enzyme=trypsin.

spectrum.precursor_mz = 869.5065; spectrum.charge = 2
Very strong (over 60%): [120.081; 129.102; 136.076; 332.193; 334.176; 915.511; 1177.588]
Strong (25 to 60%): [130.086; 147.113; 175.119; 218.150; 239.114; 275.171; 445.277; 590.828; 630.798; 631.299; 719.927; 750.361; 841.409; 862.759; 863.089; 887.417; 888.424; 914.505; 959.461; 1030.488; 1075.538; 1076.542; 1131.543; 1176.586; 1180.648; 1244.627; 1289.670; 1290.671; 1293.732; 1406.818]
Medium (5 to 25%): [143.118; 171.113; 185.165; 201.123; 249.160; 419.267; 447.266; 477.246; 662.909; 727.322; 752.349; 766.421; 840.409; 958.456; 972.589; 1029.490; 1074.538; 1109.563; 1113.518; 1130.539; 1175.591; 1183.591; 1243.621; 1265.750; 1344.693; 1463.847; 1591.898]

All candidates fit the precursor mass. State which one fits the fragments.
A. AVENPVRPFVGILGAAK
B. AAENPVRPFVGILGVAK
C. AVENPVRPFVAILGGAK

The answer is AVENPVRPFVAILGGAK, option C. How many b and y ions match? 8 for A, 3 for B and 16 for C.

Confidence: 0.99
Interpreted peaks: 332.193: y4, 120.081: immonium F, 129.102: y1-H2O, 445.277: y5, 147.113: y1, 719.927: y14²⁺, 1180.648: b11, 1293.732: b12, 590.828: b11²⁺, 1406.818: b13, 275.171: y3, 130.086: y1-NH3, 218.150: y2, 171.113: b2, 766.421: b7, 972.589: y10, 1591.898: b16, 143.118: a2, 1463.847: b14, 662.909: y13²⁺, 201.123: y2-NH3